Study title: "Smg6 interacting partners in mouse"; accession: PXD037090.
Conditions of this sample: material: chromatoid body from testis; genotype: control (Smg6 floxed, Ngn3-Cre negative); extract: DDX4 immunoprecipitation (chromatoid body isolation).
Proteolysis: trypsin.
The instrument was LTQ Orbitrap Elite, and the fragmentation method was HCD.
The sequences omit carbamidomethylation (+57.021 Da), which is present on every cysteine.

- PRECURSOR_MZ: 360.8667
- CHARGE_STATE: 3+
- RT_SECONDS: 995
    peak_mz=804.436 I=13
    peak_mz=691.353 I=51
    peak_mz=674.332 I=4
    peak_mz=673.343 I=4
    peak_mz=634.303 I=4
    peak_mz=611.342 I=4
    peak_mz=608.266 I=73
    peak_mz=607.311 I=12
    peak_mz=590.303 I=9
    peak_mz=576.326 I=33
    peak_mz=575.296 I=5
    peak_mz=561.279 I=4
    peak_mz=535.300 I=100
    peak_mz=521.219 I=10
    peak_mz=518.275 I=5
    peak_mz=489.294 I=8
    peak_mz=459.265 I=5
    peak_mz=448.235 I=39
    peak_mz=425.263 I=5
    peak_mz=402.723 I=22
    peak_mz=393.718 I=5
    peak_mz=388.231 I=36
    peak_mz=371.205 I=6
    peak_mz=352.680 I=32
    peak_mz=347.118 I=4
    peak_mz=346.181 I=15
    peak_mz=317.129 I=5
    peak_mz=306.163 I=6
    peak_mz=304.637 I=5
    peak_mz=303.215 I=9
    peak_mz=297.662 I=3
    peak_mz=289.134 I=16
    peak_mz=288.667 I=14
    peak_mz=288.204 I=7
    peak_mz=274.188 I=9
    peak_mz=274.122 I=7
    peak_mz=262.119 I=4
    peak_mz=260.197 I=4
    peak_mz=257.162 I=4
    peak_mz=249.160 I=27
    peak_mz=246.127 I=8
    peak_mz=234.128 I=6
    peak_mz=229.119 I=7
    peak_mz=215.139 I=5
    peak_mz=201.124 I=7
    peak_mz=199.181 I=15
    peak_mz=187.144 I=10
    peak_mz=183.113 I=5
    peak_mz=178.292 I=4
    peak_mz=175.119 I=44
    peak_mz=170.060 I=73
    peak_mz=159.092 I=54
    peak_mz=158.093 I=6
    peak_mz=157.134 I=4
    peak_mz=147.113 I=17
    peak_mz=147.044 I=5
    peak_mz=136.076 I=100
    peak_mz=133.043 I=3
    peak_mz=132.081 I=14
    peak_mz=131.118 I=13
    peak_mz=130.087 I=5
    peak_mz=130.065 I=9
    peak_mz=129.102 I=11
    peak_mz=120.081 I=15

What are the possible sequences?
YILDSWKR, secure, 99%

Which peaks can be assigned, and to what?
175.12 (y1), 303.22 (y2), 489.29 (y3), 576.33 (y4), 288.67 (y4++), 691.35 (y5), 346.18 (y5++), 804.44 (y6), 402.72 (y6++), 459.27 (y7++), 158.09 (y1-NH3), 673.34 (y5-H2O), 674.33 (y5-NH3), 393.72 (y6-H2O++), 249.16 (a2), 136.08 (immonium Y), 159.09 (immonium W)

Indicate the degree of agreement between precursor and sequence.
Theoretical m/z 360.8661; mass error +1.7 ppm.

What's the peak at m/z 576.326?
The ion at m/z 576.326 is y4, corresponding to the last 4 residues (SWKR), charge 1+.

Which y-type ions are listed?
y1, y2, y3, y4, y5, y6 and y7.

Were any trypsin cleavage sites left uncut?
1 missed: after K7.